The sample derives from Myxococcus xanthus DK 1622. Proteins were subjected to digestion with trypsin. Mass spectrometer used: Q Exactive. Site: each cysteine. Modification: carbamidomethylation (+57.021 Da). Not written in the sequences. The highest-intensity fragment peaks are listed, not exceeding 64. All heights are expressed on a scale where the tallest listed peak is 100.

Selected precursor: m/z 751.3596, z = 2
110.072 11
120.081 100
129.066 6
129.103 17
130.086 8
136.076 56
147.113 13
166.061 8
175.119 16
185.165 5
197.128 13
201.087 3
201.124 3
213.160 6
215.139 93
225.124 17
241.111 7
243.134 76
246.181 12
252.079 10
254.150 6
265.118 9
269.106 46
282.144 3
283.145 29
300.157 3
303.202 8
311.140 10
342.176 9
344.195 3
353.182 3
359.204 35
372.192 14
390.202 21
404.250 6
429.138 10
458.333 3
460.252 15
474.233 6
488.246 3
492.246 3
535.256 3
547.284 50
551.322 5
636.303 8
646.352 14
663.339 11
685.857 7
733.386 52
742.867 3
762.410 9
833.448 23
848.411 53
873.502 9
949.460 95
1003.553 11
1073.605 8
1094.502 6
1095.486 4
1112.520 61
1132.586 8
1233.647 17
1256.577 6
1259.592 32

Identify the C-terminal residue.
Arginine (R)

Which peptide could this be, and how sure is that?
- ELFYTDSVSTPSR | confident, 99%

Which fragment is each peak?
175.119 y1, 359.204 y3, 460.252 y4, 547.284 y5, 646.352 y6, 733.386 y7, 848.411 y8, 949.460 y9, 1112.520 y10, 1259.592 y11, 243.134 b2, 390.202 b3, 342.176 y3-NH3, 1094.502 y10-H2O, 1095.486 y10-NH3, 225.124 b2-H2O, 372.192 b3-H2O, 535.256 b4-H2O, 636.303 b5-H2O, 215.139 a2, 265.118 internal YT, 283.145 internal FY-CO, 311.140 internal FY, 120.081 imm F, 136.076 imm Y
Probable second peptide in the scan: ELGAEGIAVSATSAAR/2 at m/z 751.90, with 300.157 b3, 663.339 y7, 762.410 y8, 833.448 y9, 1003.553 y11